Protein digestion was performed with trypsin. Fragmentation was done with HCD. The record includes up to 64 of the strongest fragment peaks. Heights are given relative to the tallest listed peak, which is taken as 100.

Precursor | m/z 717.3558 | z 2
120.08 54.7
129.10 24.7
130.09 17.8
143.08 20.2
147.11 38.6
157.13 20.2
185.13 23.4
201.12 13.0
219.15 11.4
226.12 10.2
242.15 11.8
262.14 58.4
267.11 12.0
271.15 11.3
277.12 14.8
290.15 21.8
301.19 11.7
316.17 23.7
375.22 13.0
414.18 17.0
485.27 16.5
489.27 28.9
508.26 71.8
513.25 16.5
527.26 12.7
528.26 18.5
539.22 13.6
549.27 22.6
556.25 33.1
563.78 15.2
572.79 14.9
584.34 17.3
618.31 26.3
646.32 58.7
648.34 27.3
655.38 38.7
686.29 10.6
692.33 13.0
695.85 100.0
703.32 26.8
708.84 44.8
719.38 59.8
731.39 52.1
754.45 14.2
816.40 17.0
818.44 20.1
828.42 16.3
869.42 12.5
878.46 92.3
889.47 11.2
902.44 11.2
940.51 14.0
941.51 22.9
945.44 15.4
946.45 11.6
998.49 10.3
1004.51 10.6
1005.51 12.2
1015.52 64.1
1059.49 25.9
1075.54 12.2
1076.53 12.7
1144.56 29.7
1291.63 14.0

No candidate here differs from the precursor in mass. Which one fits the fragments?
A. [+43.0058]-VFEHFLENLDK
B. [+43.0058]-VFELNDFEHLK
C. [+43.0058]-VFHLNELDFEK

A

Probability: 0.99
Fragment assignments: y(1) 147.11; y(2) 262.14; y(3) 375.22; y(4) 489.27; y(5) 618.31; y(6) 731.39; y(7) 878.46; y(8) 1015.52; y(8)²⁺ 508.26; y(9) 1144.56; y(9)²⁺ 572.79; y(10) 1291.63; y(10)²⁺ 646.32; b(1) 143.08; b(2) 290.15; b(4) 556.25; b(5) 703.32; b(6) 816.40; b(7) 945.44; b(8) 1059.49; y(1)-H2O 129.10; y(1)-NH3 130.09; y(8)-NH3 998.49; y(9)-H2O²⁺ 563.78; a(4) 528.26; prec-NH3²⁺ 708.84; internal EH 267.11; internal FE 277.12; internal FEH 414.18; internal EHFL 527.26; imm(F) 120.08